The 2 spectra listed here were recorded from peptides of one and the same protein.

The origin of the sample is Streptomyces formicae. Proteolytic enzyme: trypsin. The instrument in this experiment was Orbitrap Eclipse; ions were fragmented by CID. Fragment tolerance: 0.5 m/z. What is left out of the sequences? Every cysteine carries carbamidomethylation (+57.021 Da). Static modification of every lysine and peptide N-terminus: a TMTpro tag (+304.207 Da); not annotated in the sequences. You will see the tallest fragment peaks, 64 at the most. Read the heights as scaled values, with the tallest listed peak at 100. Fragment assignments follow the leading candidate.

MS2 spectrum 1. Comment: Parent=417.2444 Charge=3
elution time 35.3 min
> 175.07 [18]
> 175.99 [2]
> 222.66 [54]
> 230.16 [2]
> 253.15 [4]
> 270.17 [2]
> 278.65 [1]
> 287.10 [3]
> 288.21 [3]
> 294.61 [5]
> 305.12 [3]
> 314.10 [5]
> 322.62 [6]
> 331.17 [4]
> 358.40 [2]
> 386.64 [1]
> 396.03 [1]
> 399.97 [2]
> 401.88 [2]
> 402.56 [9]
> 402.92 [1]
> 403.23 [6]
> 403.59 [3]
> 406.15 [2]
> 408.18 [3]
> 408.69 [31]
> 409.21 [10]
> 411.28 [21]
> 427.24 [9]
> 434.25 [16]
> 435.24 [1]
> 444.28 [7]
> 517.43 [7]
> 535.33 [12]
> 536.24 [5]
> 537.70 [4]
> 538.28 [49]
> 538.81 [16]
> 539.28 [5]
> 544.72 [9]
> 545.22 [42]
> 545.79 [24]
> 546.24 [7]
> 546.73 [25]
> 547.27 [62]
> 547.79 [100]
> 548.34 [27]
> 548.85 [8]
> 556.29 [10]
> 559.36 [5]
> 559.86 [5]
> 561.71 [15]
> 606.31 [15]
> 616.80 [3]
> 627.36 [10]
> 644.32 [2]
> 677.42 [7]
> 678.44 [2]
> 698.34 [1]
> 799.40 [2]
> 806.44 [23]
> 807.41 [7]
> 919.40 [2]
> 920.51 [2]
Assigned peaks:
ion	m/z
y1 +R	175.07
y2 +R	331.17
y3 +L	444.28
y3++	222.66
y4++ +E	287.10
y5++ +A	322.62
y7++ +TA	408.69
b1 +E	434.25
b2 +T	535.33
b3 +A	606.31
b4 +A	677.42
b5 +E	806.44
b7++ +LR	538.28
y3-NH3	427.24
y4-NH3	556.29
y5-NH3	627.36
parent-H2O+++	411.28
b1 isotope	435.24
b2 isotope	536.24
b4 isotope	678.44
b5 isotope	807.41
Assignment: ETAAELRR (prob. 0.99)

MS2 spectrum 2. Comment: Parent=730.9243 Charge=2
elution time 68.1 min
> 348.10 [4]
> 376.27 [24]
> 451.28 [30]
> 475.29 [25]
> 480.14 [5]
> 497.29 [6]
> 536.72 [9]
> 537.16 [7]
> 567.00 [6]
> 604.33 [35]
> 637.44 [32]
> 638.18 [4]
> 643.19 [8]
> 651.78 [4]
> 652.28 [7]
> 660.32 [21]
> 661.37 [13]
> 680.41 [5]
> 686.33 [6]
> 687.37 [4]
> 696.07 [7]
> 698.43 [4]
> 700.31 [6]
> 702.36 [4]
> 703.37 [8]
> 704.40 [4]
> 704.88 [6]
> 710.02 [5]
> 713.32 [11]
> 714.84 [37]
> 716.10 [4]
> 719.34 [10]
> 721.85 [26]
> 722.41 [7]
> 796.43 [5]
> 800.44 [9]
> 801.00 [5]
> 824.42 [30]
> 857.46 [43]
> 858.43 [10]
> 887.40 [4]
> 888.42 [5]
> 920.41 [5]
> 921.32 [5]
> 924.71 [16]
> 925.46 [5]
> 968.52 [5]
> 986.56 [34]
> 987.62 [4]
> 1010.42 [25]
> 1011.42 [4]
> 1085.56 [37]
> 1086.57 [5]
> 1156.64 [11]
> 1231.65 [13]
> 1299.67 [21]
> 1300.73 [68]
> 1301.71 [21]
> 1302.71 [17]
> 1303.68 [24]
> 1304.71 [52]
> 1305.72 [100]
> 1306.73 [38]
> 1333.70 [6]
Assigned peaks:
ion	m/z
y1 +K	451.28
y2 +W	637.44
y3 +Y	800.44
y4 +G	857.46
y5 +E	986.56
y6 +V	1085.56
b1 +A	376.27
b2 +V	475.29
b3 +E	604.33
b4 +G	661.37
b5 +Y	824.42
b6 +W	1010.42
y5-H2O	968.52
a5	796.43
parent-H2O++	721.85
y4 isotope	858.43
y5 isotope	987.62
b6 isotope	1011.42
y6 isotope	1086.57
Assignment: AVEGYWK (prob. 0.99)

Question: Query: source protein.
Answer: 5-methyltetrahydropteroyltriglutamate--homocysteine methyltransferase (metE, A0ABY3WUU0).

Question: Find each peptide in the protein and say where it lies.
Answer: AVEGYWK (29-35), ETAAELRR (45-52).

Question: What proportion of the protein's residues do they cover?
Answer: 15 of its 774 residues (2%).